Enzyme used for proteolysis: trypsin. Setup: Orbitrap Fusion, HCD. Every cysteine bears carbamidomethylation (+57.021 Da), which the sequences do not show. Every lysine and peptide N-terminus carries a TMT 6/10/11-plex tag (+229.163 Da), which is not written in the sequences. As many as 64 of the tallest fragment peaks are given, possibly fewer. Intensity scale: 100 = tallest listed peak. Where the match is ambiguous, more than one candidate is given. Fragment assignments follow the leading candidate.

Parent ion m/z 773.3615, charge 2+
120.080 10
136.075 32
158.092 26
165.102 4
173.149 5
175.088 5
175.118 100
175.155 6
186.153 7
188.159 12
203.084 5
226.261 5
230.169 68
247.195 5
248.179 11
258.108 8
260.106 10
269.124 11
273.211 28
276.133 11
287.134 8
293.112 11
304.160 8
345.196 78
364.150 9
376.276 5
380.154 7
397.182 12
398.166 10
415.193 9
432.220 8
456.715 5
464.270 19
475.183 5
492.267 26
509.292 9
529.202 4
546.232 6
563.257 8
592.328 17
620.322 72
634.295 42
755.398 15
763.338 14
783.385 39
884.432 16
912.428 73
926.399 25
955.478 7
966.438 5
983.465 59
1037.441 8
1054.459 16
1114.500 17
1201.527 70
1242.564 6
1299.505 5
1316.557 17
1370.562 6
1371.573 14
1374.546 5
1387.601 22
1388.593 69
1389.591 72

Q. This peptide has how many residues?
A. 10 residues.

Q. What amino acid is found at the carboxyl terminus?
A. Residue: arginine (R).

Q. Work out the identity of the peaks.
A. imm(F) = 120.080, imm(Y) = 136.075, y1-17 = 158.092, int(AM-28) = 175.088, y1 = 175.118, int(AM) = 203.084, cleaved tag = 230.169, int(QE) = 258.108, int(MQ) = 260.106, int(FQ) = 276.133, y2-17 = 287.134, int(YE) = 293.112, y2 = 304.160, b1 = 345.196, int(YEA) = 364.150, y3-17 = 415.193, y3 = 432.220, a2 = 464.270, b2 = 492.267, y4-17 = 546.232, y4 = 563.257, a3 = 592.328, b3 = 620.322, y5 = 634.295, y6 = 763.338, b4 = 783.385, a5 = 884.432, b5 = 912.428, y7 = 926.399, b6-17 = 966.438, b6 = 983.465, y8-17 = 1037.441, y8 = 1054.459, b7 = 1114.500, y9 = 1201.527, b8 = 1242.564

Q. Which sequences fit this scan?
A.
1. DFQYEAMQER (secure)

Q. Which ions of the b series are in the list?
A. b1, b2, b3, b4, b5, b6, b7 and b8.

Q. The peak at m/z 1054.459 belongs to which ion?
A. The identity of the m/z 1054.459 peak is y8: the last 8 residues (QYEAMQER), charge 1+.